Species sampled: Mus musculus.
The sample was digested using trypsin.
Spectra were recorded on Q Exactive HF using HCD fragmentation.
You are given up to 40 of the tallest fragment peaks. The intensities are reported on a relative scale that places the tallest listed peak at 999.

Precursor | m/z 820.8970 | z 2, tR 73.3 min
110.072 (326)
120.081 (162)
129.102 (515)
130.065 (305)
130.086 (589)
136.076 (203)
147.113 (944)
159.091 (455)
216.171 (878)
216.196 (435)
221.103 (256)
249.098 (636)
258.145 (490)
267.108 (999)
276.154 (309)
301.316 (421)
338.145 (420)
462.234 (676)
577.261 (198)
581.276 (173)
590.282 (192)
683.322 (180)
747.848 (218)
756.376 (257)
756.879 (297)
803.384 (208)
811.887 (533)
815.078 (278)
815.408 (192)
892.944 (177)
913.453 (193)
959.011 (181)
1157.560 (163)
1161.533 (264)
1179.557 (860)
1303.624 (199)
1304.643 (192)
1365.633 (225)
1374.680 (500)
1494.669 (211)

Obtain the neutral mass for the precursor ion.
1639.779 Da, obtained as 2 × (m/z − 1.00728).

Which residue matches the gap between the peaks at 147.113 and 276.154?
The spacing of 129.041 matches glutamate (E), whose residue mass is 129.043.

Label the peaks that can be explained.
147.113: y1 | 276.154: y2 | 462.234: y3 | 577.261: y4 | 1374.680: y10 | 756.376: y11++ | 267.108: b2 | 338.145: b3 | 1179.557: b9 | 590.282: b9++ | 1365.633: b10 | 683.322: b10++ | 1494.669: b11 | 747.848: b11++ | 129.102: y1-H2O | 130.086: y1-NH3 | 258.145: y2-H2O | 249.098: b2-H2O | 581.276: b9-H2O++ | 811.887: precursor-H2O++ | 110.072: immonium H | 120.081: immonium F | 136.076: immonium Y | 159.091: immonium W | 756.879: y11++ M+1

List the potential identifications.
EHAFFRYIDWEK (confidence 0.99)